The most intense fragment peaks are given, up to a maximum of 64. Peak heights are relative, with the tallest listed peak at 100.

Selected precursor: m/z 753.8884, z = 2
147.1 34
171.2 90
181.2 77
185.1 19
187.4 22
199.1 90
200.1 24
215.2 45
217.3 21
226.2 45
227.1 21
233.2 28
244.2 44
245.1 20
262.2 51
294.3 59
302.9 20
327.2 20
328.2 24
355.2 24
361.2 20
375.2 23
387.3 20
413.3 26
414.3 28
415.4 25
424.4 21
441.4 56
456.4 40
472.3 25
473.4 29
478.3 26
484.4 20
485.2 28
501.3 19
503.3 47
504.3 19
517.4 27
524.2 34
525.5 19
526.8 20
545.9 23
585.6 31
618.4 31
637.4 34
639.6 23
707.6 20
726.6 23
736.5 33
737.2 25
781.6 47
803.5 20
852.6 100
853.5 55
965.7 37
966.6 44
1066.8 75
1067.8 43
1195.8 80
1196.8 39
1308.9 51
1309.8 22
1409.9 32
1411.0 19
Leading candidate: PTIETLAYDQIDK
How sure: 0.99
Chemical formula: C67H107N15O24
Monoisotopic mass: 1505.7613 Da
Matched intensity: 54%
Bonds covered: 12 of 12
Source protein: Elongation factor Tu (tufA, Q9R342)
Residues: 41-53
Neutral mass: 1505.762 Da
Stretches of unproven order: none
Peaks accounted for: 147.1 (y1); 262.2 (y2); 375.2 (y3); 503.3 (y4); 618.4 (y5); 781.6 (y6); 852.6 (y7); 965.7 (y8); 1066.8 (y9); 1195.8 (y10); 1308.9 (y11); 1409.9 (y12); 199.1 (b2); 441.4 (b4); 726.6 (b7); 181.2 (b2-H2O); 294.3 (b3-H2O); 171.2 (a2); 413.3 (a4); 504.3 (y4 isotope); 853.5 (y7 isotope); 1067.8 (y9 isotope); 1196.8 (y10 isotope); 1309.8 (y11 isotope); 1411.0 (y12 isotope)

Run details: The protease here was trypsin. Fragmentation method: HCD. Fragment m/z values are accurate only to about 0.5.